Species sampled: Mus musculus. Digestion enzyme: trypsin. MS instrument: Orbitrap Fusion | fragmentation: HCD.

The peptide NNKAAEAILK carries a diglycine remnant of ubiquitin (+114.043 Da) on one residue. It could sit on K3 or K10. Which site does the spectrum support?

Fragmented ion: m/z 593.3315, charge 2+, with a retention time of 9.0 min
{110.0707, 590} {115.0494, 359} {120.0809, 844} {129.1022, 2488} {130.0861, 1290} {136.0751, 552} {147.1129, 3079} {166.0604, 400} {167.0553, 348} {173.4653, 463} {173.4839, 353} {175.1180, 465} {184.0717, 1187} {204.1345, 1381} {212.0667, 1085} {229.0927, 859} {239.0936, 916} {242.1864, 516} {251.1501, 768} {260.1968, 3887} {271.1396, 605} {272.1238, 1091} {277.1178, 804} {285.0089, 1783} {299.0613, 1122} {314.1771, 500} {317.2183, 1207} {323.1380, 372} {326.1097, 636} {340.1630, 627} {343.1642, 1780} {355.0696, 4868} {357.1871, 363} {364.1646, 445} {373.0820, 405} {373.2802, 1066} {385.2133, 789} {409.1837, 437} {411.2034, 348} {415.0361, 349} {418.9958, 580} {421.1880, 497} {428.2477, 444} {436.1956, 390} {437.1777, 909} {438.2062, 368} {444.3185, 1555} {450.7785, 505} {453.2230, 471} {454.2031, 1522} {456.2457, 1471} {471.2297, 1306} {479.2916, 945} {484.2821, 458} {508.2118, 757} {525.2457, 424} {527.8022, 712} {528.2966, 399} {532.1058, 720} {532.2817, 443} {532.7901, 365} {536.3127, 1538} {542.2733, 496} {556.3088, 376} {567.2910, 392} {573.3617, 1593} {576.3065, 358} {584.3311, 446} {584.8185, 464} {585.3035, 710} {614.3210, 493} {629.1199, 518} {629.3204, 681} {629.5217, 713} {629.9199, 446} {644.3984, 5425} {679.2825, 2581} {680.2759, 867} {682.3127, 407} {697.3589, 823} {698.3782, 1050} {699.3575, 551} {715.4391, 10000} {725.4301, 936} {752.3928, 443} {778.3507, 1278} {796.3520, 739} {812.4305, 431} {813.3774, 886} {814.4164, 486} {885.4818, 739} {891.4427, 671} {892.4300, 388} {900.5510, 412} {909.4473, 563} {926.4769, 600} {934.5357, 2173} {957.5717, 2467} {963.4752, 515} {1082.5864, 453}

NNK[GG]AAEAILK, with K3 as the site. Judged by y(2) at 260.1968, y(6) at 644.3984 and y(7) at 715.4391, the fit is to K3 and not to K10.

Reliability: 99%
Fragment matches: 129.1022: y(1)-18, 130.0861: y(1)-17, 147.1129: y(1), 212.0667: b(2)-17, 229.0927: b(2), 242.1864: y(2)-18, 260.1968: y(2), 272.1238: AAE internal, 343.1642: AAEA internal, 357.1871: NK[GG] internal, 373.2802: y(3), 444.3185: y(4), 453.2230: b(3)-18, 454.2031: b(3)-17, 471.2297: b(3), 479.2916: y(8)^2, 525.2457: b(4)-17, 527.8022: y(9)-17^2, 536.3127: y(9)^2, 542.2733: b(4), 573.3617: y(5), 584.3311: p-18^2, 584.8185: p-17^2, 644.3984: y(6), 715.4391: y(7), 796.3520: b(7)-17, 813.3774: b(7), 909.4473: b(8)-17, 926.4769: b(8), 957.5717: y(8)